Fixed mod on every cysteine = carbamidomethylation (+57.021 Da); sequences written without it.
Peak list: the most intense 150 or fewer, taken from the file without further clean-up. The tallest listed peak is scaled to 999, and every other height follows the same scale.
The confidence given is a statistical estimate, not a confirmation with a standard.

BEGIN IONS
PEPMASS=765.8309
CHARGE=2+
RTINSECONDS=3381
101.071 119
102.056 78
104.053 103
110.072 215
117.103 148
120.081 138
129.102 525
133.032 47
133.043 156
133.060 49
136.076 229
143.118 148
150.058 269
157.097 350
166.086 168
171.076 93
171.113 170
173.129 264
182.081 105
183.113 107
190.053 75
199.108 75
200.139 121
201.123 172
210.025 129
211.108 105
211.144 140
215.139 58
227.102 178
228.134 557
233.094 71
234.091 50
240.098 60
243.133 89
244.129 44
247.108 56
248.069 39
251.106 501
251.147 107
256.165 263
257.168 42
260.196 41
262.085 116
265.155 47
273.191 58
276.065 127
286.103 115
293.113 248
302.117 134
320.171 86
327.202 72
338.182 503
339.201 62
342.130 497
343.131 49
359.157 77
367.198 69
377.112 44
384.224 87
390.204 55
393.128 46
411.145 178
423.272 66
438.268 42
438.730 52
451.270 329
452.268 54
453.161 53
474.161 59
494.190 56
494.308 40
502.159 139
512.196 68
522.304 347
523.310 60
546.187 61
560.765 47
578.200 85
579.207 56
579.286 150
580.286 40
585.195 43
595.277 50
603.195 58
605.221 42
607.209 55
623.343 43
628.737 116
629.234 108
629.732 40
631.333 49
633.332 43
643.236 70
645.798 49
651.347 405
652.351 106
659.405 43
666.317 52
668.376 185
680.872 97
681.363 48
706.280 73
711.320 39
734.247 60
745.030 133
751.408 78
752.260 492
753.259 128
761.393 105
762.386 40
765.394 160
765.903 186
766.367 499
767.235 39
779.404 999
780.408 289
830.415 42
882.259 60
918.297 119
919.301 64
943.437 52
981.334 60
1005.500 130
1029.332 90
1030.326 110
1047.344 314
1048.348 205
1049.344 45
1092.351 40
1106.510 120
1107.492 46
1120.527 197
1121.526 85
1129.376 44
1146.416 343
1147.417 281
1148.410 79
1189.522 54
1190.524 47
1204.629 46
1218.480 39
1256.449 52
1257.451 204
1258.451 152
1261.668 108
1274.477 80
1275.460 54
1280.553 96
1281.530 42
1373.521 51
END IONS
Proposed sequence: SIHLAEQPEDCTM (confidence 0.99)
Modified residues: only the fixed ones | Precursor mass error: -1.2 ppm | Explained intensity: 39% | Bonds covered: 11 of 12 | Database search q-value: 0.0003 | Peptide ends: one end was not made by the enzyme
Fragment assignments:
Q immonium	101.071
E immonium	102.056
M immonium	104.053
H immonium	110.072
C(cam) immonium	133.043
y(1)	150.058
a(2)	173.129
b(2)-H2O	183.113
b(2)	201.123
y(2)-H2O	233.094
y(2)	251.106
b(3)-H2O	320.171
b(3)	338.182
int(PED)	342.130
int(PED) isotope	343.131
int(DCT)	377.112
b(7)++	390.204
y(3)-H2O	393.128
a(4)	423.272
b(8)++	438.730
b(4)	451.270
a(5)	494.308
int(PEDC)	502.159
b(5)	522.304
b(5) isotope	523.310
b(10)++	560.765
b(6)-H2O	633.332
b(6)	651.347
b(6) isotope	652.351
y(6)-H2O	734.247
a(7)	751.408
y(6)	752.260
y(6) isotope	753.259
b(7)-H2O	761.393
b(7)	779.404
b(7) isotope	780.408
b(9)	1005.500
b(10)	1120.527
b(10) isotope	1121.526
b(11)	1280.553

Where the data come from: Species of origin: Homo sapiens. The sample: material: prefrontal cortex, sarkosyl-insoluble filament extract; clinical group: FTLD-TDP type C; extract: sarkosyl-insoluble, chymotrypsin digest; fraction: 1. Proteins were proteolysed with chymotrypsin. How were the spectra acquired? On Q Exactive Plus, using HCD.